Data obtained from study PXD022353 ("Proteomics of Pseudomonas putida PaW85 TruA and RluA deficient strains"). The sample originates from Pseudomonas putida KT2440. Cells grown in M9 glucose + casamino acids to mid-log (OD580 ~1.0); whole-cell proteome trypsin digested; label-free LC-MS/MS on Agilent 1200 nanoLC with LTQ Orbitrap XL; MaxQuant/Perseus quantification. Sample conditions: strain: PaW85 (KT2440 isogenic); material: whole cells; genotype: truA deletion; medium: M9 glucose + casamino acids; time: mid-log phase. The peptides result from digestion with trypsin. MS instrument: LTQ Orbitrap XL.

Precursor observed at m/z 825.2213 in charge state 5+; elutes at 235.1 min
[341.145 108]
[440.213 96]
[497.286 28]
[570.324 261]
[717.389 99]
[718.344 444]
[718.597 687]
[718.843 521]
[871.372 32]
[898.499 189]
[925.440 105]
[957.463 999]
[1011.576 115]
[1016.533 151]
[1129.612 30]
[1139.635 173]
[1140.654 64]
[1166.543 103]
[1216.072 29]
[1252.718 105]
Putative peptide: LQQKVEATLQIPGGEVVANAEHEDMYAAIDALADKLDR
Certainty: possible, 60%
Measured neutral mass: 4121.070 Da
Peak annotations:
m/z 341.15: PGGE internal
m/z 440.21: PGGEV internal
m/z 497.29: b9-H2O²⁺
m/z 570.32: b10²⁺
m/z 717.39: y6
m/z 898.50: b8
m/z 957.46: y27³⁺
m/z 1011.58: b9
m/z 1016.53: y9
m/z 1129.61: y10
m/z 1139.64: b10
m/z 1166.54: y21²⁺
m/z 1216.07: y22²⁺
m/z 1252.72: b11